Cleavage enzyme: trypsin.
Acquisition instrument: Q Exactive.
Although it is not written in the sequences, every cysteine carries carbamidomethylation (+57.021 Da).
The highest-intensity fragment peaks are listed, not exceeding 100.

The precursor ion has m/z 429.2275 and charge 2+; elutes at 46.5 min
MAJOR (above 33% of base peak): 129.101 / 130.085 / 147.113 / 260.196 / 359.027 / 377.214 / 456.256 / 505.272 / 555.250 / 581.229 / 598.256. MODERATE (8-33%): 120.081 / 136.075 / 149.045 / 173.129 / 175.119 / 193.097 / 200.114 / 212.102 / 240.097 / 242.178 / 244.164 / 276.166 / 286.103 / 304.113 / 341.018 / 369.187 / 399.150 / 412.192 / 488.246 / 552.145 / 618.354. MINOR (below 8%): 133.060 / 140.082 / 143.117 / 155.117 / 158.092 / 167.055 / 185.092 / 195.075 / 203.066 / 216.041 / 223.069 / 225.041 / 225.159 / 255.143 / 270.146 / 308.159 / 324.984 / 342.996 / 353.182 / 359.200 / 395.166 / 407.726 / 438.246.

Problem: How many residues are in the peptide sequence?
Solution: It has 7 residues.

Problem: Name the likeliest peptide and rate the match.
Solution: (-17.03)-QQLQTTR
Match confidence: high

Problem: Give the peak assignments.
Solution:
y1-NH3 158.092
y1 175.119
a2 212.102
b2-NH3 223.069
b2 240.097
y2 276.166
b3 353.182
y3-H2O 359.200
y3 377.214
y4-NH3 488.246
y4 505.272
y5 618.354

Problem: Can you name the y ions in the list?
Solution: y1, y2, y3, y4 and y5.

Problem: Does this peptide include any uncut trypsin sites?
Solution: Zero missed sites.